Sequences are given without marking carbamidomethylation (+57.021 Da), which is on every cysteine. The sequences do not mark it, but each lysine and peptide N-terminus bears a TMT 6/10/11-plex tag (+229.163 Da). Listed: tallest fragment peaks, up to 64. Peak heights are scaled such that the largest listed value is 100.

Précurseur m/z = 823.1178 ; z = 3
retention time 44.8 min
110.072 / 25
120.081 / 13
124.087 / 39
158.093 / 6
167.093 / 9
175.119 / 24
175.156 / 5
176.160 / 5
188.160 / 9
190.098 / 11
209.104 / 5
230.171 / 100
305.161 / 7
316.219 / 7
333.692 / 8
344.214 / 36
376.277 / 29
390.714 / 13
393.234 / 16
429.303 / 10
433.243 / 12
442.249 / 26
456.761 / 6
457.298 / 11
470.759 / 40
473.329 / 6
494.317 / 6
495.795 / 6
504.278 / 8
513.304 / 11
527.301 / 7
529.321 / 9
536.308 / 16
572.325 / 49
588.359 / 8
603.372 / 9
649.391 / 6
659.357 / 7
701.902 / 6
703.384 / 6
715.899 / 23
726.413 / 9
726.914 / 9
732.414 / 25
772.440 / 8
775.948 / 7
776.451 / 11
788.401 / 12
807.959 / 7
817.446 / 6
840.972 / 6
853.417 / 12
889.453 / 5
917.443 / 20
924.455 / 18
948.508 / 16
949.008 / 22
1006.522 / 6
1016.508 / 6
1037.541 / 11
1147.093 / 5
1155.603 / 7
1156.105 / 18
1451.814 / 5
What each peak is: 175.119 (y_1 +R), 853.417 (y_8), 924.455 (y_9 +A), 1037.541 (y_10 +I), 1451.814 (y_12 +GK), 726.413 (y_12++), 775.948 (y_13++ +V), 948.508 (y_16++ +SEE), 344.214 (b_1 +N), 457.298 (b_2 +I), 572.325 (b_3 +D), 659.357 (b_4 +S), 788.401 (b_5 +E), 917.443 (b_6 +E), 1016.508 (b_7 +V), 715.899 (b_9++ +GK), 772.440 (b_10++ +I), 807.959 (b_11++ +A), 158.093 (y_1-NH3), 305.161 (y_2-NH3), 316.219 (a_1), 429.303 (a_2), 889.453 (a_6), 120.081 (Imm-F), 230.171 (intact tag), 726.914 (y_12++ iso1), 776.451 (y_13++ iso1), 949.008 (y_16++ iso1)
Interpretation: NIDSEEVGKIASNSATAFR, near certain, 99%
Molecular formula: C100[13C]8H177N27[15N]2O36; Precursor mass error: +7.9 ppm; Protein: Collagen alpha-3(VI) chain (Col6a3, E9PWQ3); Residues: 1777-1795; Species: Mus musculus; Observed mass: 2466.332 Da

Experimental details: The material is from Mus musculus. The sample: strain: C57BL/6 background; material: tibialis anterior muscle; health: mixed: healthy and Duchenne muscular dystrophy models; time: 80 weeks of age; multiplexed genotypes: wild type, mdx, mdx52 (3 mice each); fraction: IEF fraction 66. Peptides were produced with trypsin as the protease. Peptides were fragmented with HCD and the spectra were recorded on Q Exactive.